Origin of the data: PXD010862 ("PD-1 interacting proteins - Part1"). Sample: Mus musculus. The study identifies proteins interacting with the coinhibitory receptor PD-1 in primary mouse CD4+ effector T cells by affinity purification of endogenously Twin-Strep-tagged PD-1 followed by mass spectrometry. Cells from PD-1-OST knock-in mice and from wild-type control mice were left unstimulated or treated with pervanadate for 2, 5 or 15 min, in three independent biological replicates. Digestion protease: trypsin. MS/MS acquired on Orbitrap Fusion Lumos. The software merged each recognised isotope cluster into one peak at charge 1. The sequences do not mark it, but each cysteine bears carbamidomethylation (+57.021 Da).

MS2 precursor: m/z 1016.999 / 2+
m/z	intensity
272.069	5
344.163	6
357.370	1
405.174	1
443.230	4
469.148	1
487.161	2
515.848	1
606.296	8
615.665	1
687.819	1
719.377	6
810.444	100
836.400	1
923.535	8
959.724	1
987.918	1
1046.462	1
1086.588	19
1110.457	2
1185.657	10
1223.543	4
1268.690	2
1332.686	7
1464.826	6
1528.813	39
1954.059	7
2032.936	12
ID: ECSQPVM[+15.9949]VYIPPQAELR
ID confidence: strong
Not ruled out: n/a
Formula: C88H141N23O28S2
Bond coverage: 6 of 16
Source protein: Acetyl-CoA carboxylase 1 (Acaca, Q5SWU9)
Protein positions: 2072-2088
Protein's organism: Mus musculus
Precursor neutral mass: 2031.983 Da
Peak labels:
- b2-H2O, 272.07
- internal PVM[+15.9949], 344.16
- internal PVM[+15.9949]V, 443.23
- b4-H2O, 487.16
- internal PVM[+15.9949]VY, 606.30
- internal PVM[+15.9949]VYI, 719.38
- y7, 810.44
- y8, 923.54
- b9-CH4SO, 1046.46
- y9, 1086.59
- b9, 1110.46
- y10, 1185.66
- b10, 1223.54
- y11-CH4SO, 1268.69
- y11, 1332.69
- y13, 1528.81